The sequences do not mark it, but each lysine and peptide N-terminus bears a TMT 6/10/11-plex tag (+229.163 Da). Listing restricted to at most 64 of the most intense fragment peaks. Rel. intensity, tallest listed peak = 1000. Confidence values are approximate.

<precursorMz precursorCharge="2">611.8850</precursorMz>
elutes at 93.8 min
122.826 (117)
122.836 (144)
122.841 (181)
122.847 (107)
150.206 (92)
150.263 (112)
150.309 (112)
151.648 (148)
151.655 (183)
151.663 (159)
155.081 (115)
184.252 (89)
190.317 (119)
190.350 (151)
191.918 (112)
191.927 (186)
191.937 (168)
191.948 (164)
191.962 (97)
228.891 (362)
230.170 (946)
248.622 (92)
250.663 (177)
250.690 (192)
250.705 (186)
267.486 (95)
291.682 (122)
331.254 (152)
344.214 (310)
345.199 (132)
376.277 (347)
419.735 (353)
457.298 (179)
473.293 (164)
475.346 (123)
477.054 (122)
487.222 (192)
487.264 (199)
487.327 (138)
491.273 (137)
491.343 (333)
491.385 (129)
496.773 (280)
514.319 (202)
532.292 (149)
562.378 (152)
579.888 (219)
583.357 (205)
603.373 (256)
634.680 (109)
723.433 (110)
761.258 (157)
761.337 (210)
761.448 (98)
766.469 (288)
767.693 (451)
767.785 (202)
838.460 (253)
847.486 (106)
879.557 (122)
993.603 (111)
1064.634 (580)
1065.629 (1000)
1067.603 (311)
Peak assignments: 376.28: y1; 475.35: y2; 562.38: y3; 766.47: y5; 879.56: y6; 344.21: b1; 457.30: b2; 514.32: b3; 847.49: b6; 603.37: prec-NH3²⁺; 230.17: whole tag
Best candidate: NLGFSVK, very strong
Chemical formula: C51[13C]8H97N11[15N]2O14
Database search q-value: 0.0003
Measured neutral mass: 1221.755 Da
Order not fixed by the main ion series: none

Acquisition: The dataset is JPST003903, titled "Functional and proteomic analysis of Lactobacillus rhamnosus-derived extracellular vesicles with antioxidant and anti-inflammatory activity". Material from Lacticaseibacillus rhamnosus was analysed. Conditions of this sample: strain: BS-Pro-8 (KCTC 15876BP); material: bacterial vesicles (extracellular vesicles and cell-derived vesicles, pooled); method: TMT 6-plex, nano-LC C18, Orbitrap Exploris 480; tmt channels: extracellular vesicles and cell-derived vesicles. The protease used was trypsin. Fragmentation was carried out by HCD.